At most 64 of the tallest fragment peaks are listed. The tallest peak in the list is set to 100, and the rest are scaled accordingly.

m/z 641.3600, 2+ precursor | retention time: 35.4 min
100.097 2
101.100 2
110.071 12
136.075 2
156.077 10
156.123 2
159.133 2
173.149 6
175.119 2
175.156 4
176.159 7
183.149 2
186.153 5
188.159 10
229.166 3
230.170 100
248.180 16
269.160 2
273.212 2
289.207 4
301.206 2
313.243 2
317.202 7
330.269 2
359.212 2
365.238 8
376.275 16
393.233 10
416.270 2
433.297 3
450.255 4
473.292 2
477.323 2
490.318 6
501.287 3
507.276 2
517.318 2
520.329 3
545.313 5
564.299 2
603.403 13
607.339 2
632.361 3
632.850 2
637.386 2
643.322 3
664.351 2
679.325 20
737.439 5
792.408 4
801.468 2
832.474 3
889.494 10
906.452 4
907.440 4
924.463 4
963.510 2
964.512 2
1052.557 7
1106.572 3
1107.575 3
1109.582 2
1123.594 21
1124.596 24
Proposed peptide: [TMT6plex]-YGGGDLNK[TMT6plex] - almost certain, 99%
Monoisotopic mass: 1280.7130 Da | Mass error: -5.9 ppm | Intensity explained: 50% | Cleavages seen: 7 of 7 | Measured neutral mass: 1280.705 Da | Termini: one end was not made by the enzyme | Order not shown by the fragments: none
Labelled peaks: 136.08 is imm(Y), 230.17 is cleaved tag, 365.24 is a1, 376.28 is y1, 393.23 is b1, 450.26 is b2, 473.29 is y2-NH3, 490.32 is y2, 507.28 is b3, 564.30 is b4, 603.40 is y3, 632.36 is precursor-H2O 2+, 632.85 is precursor-NH3 2+, 679.33 is b5, 792.41 is b6, 832.47 is y6, 889.49 is y7, 906.45 is b7

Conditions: Organism of origin: Oreochromis niloticus niloticus. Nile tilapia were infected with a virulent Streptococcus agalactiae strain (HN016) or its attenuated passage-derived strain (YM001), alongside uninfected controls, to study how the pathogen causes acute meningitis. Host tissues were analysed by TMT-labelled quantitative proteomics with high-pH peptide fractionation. The proteins underwent trypsin digestion. Peptides were fragmented with HCD and the spectra were recorded on Q Exactive.